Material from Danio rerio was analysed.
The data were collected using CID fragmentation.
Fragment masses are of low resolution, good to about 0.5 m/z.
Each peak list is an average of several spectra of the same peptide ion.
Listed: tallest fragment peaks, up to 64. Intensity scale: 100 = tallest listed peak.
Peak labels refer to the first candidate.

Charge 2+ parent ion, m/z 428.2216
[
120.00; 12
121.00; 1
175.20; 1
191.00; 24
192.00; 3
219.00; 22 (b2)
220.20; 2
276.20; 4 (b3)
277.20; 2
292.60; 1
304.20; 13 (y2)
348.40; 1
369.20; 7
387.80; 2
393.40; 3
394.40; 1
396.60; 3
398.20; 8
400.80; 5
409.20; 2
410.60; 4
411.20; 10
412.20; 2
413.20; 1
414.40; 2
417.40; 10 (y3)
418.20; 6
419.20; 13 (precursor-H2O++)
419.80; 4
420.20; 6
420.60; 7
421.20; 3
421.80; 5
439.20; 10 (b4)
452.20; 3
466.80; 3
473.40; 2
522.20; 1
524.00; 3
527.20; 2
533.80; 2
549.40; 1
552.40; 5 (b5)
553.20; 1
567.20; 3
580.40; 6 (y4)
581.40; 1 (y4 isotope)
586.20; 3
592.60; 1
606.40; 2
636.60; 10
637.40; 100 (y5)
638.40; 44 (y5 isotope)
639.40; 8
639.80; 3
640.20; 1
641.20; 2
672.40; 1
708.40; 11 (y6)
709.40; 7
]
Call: FAGYIER
Est. probability: 0.99
Elemental formula: C40H58N10O11
Calculated mass: 854.4287 Da
Matched intensity: 56%
Residues the ladder does not order: E6-R7